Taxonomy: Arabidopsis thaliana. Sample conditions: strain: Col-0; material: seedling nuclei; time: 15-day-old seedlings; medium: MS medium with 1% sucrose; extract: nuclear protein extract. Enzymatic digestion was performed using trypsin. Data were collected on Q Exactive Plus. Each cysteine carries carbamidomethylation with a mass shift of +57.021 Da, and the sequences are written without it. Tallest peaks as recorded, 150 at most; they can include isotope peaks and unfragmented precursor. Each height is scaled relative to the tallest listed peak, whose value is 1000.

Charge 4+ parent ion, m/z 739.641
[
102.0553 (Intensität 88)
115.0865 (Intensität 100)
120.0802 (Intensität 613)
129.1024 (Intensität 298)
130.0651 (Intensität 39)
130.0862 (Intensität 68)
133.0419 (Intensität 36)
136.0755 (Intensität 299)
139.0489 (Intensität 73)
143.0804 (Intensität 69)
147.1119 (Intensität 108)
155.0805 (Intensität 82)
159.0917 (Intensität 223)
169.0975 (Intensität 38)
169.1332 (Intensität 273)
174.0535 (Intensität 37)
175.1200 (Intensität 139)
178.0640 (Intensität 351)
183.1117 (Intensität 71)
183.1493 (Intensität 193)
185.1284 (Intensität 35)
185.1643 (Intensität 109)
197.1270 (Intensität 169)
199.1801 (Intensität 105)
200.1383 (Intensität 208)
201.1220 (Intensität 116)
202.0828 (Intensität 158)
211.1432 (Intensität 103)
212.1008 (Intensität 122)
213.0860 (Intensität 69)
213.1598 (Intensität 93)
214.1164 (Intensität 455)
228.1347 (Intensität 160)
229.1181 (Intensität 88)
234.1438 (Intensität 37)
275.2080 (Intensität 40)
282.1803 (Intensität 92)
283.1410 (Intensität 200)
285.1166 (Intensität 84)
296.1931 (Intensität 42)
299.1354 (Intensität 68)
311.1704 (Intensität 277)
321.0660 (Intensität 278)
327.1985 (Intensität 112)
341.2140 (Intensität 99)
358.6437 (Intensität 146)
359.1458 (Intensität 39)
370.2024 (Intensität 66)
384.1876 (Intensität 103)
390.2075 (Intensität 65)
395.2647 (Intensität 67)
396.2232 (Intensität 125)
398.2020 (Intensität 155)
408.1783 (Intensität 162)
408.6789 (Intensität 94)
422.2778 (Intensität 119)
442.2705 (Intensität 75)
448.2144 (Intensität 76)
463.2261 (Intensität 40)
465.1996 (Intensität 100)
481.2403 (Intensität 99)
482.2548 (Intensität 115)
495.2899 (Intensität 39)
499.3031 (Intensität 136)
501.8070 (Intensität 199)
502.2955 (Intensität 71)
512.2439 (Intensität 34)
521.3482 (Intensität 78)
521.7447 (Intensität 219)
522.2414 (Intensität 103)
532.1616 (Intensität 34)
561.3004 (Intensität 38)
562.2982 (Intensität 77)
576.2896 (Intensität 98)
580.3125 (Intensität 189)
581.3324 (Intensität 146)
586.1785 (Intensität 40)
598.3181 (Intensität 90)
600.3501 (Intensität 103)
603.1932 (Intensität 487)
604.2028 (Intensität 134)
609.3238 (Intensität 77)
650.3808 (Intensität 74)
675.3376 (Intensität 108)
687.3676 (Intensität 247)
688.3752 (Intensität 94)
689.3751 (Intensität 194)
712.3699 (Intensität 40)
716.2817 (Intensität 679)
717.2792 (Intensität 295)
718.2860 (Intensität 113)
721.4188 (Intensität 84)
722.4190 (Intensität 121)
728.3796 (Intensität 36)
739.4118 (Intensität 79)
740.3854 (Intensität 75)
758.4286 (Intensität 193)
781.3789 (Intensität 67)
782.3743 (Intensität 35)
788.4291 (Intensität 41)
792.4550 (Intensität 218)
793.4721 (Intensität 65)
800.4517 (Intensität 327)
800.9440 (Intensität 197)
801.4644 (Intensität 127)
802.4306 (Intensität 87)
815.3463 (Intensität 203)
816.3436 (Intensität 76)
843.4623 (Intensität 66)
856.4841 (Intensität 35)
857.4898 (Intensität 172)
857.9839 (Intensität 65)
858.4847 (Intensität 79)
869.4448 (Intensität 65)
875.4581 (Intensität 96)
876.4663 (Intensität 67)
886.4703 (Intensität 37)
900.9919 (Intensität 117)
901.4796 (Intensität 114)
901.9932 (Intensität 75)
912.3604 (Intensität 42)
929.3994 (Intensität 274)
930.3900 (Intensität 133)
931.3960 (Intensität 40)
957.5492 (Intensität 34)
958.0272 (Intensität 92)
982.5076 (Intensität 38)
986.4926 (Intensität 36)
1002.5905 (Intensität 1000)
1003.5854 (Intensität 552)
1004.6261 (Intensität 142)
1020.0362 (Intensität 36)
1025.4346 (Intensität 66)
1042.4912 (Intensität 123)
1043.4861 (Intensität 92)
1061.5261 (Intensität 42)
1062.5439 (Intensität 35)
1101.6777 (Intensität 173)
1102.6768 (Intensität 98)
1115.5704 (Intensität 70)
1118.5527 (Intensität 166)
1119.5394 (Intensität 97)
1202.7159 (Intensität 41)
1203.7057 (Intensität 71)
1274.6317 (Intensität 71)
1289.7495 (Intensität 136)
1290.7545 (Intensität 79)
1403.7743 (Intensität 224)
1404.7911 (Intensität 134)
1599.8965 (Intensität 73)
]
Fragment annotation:
102.0553 → Imm-E
120.0802 → Imm-F
129.1024 → y_1-H2O
130.0862 → y_1-NH3
133.0419 → a_1
147.1119 → y_1
275.2080 → y_2
282.1803 → int. PIA
283.1410 → int. PNA
299.1354 → int. SNP
311.1704 → int. NPV
321.0660 → b_2
327.1985 → int. IVN
341.2140 → int. NLI
396.2232 → int. PNAI
398.2020 → int. SNPV
422.2778 → y_3
482.2548 → int. PIAAE
495.2899 → int. PNAIV
501.8070 → y_9++
521.3482 → y_4
532.1616 → b_4
586.1785 → b_5-NH3
598.3181 → int. PVNSTV
603.1932 → b_5
650.3808 → y_5
716.2817 → b_6
717.2792 → b_6 13C
718.2860 → b_6 13C2
721.4188 → y_6
792.4550 → y_7
800.4517 → y_15++
815.3463 → b_7
816.3436 → b_7 13C
857.4898 → y_16++
857.9839 → y_16++ 13C
858.4847 → y_16++ 13C2
900.9919 → y_17++
912.3604 → b_8-NH3
929.3994 → b_8
957.5492 → y_18++
1002.5905 → y_9
1003.5854 → y_9 13C
1025.4346 → b_9-NH3
1042.4912 → b_9
1043.4861 → b_9 13C
1101.6777 → y_10
1102.6768 → y_10 13C
1202.7159 → y_11
1203.7057 → y_23-H2O++
1289.7495 → y_12
1290.7545 → y_12 13C
1403.7743 → y_13
1599.8965 → y_15
Peptide: CCPNAIVNLISNPVNSTVPIAAEVFKK - almost certain
Formula: C130H215N35O39S2 | Explained intensity: 48% | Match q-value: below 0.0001